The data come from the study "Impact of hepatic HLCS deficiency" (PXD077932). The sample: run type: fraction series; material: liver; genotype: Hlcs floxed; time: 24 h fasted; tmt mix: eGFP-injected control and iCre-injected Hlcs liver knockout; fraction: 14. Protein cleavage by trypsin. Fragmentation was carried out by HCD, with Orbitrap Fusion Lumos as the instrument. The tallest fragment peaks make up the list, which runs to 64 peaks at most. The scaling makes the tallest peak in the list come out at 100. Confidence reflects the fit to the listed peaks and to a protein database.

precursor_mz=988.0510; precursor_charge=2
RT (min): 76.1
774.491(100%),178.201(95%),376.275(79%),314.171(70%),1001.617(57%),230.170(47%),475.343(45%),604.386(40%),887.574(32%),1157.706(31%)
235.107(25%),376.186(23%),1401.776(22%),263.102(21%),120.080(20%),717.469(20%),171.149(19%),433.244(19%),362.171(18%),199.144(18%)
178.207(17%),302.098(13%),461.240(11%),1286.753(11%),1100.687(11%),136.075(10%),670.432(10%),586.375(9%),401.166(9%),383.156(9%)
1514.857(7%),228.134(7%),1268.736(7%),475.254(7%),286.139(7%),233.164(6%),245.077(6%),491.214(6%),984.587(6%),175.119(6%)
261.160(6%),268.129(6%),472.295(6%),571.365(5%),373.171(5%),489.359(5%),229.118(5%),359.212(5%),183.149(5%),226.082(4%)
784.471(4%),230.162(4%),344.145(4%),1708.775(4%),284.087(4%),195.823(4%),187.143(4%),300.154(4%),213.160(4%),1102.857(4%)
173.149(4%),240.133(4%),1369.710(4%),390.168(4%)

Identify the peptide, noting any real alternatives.
- VVDFIDEGVNIGLEVK[+229.1629] (confidence 99%)

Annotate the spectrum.
120.080 -> immonium F | 171.149 -> a2 | 199.144 -> b2 | 228.134 -> NI internal | 229.118 -> ID internal | 230.170 -> cleaved tag | 233.164 -> FI-28 internal | 235.107 -> DF-28 internal | 245.077 -> DE internal | 261.160 -> FI internal | 263.102 -> DF internal | 268.129 -> EGV-18 internal | 284.087 -> DEG-18 internal | 286.139 -> EGV internal | 300.154 -> GLE internal | 302.098 -> DEG internal | 314.171 -> b3 | 362.171 -> VDF internal | 376.186 -> DFI internal | 376.275 -> y1 | 401.166 -> DEGV internal | 433.244 -> a4 | 461.240 -> b4 | 475.254 -> VDFI internal | 475.343 -> y2 | 491.214 -> DFID internal | 586.375 -> y3-18 | 604.386 -> y3 | 717.469 -> y4 | 774.491 -> y5 | 887.574 -> y6 | 984.587 -> y7-17 | 1001.617 -> y7 | 1100.687 -> y8 | 1157.706 -> y9 | 1268.736 -> y10-18 | 1286.753 -> y10 | 1401.776 -> y11 | 1514.857 -> y12

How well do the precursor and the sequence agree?
The theoretical m/z is 988.0511, which gives an error of -0.1 ppm.

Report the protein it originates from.
Serine hydroxymethyltransferase, mitochondrial (Shmt2, Q9CZN7), residues 444 to 459.

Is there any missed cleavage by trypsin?
There are none.

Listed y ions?
y1, y2, y3, y4, y5, y6, y7, y8, y9, y10, y11 and y12.